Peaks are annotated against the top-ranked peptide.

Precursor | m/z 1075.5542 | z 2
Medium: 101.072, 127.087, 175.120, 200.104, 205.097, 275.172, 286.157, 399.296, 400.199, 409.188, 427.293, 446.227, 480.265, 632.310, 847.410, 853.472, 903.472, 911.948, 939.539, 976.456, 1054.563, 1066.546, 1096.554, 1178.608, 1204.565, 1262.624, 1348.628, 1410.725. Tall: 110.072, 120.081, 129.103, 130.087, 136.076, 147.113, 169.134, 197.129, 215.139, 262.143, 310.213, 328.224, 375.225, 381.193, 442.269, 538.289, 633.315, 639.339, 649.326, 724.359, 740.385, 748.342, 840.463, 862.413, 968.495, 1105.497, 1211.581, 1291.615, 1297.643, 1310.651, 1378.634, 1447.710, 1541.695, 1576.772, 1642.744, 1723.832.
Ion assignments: y1 at 147.113; y2 at 262.143; y3 at 375.225; y4 at 538.289; y5 at 639.339; y6 at 740.385; y7 at 853.472; y8 at 968.495; y9 at 1096.554; y10 at 1211.581; y11 at 1310.651; y12 at 1447.710; y12^2 at 724.359; y14 at 1723.832; y14^2 at 862.413; y15^2 at 911.948; b2 at 215.139; b3 at 328.224; b4 at 427.293; b7 at 840.463; b8 at 939.539; b9 at 1054.563; b11 at 1297.643; b11^2 at 649.326; b12 at 1410.725; y1-H2O at 129.103; y1-NH3 at 130.087; b2-H2O at 197.129; b3-H2O at 310.213; a4 at 399.296; prec-H2O^2 at 1066.546; immonium Q at 101.072; immonium H at 110.072; immonium F at 120.081; immonium Y at 136.076
Suggested sequence: LTLVFEHVDQDLTTYLDK - 0.99
Chemical formula: C98H152N22O32 | Calculated monoisotopic mass: 2149.0943 Da | Error: -0.2 ppm | Intensity explained: 63% | Bonds covered: 15 of 17 | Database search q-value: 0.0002

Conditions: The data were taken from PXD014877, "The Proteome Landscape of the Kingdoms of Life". Recorded for this sample: organism: Gallus gallus; fraction: high-pH fraction 7. Proteolytic enzyme: trypsin. Acquisition: HCD on Q Exactive.